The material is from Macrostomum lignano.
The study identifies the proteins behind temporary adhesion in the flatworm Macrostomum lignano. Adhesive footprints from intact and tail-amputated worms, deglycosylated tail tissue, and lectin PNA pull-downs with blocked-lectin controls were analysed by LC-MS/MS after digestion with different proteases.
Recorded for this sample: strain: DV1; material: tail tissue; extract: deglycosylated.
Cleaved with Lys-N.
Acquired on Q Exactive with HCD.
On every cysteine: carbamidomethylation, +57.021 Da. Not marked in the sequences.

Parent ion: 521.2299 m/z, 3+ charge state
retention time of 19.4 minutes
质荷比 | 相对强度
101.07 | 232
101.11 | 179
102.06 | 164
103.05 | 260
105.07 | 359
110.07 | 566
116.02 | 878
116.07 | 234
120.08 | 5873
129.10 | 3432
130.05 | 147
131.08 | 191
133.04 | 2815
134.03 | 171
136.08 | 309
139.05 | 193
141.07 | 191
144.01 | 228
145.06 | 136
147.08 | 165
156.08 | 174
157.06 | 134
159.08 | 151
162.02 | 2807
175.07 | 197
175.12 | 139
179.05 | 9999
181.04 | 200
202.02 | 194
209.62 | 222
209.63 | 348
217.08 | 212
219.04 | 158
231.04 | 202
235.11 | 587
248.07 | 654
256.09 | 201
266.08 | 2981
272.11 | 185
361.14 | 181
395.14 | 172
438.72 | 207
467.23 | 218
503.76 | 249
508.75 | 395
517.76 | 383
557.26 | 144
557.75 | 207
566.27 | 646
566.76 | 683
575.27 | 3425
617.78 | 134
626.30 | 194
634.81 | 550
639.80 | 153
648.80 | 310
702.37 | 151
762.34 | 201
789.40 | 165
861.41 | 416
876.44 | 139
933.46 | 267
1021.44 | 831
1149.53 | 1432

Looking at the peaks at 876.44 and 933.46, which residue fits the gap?
The spacing comes out at 57.02. That corresponds to glycine (G), residue mass 57.02.

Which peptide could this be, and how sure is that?
KCVRASSSGTDFSC
Probability correct: 0.99

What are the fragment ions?
179.05 [y1]; 120.08 [immonium F]; 575.27 [b11²⁺]; 266.08 [y2]; 133.04 [immonium C(cam)]; 1149.53 [b11]; 566.76 [b11-NH3²⁺]; 248.07 [y2-H2O]; 566.27 [b11-H2O²⁺]; 235.11 [int(FS)]; 508.75 [b10-H2O²⁺]; 517.76 [b10²⁺]; 648.80 [b12²⁺]; 933.46 [b9]; 467.23 [b9²⁺]; 217.08 [int(TD)]; 438.72 [b8²⁺]; 175.07 [int(SS)]; 131.08 [int(AS-CO)]; 141.07 [int(AS-H2O)]; 272.11 [b2-NH3]; 361.14 [int(SGTD)]; 101.11 [a1]; 395.14 [y3-H2O]; 147.08 [int(SS-CO)]; 789.40 [b7]; 639.80 [b12-H2O²⁺]; 159.08 [int(AS)]; 702.37 [b6]; 876.44 [b8]; 145.06 [int(SG)]; 157.06 [int(SS-H2O)]

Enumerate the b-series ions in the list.
b6, b7, b8, b9, b10, b11 and b12.

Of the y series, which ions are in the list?
y1 and y2.

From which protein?
VWFA domain-containing protein (A0A1I8J3N9), residues 1670 to 1683 (not unique: other genes encoding it, 3).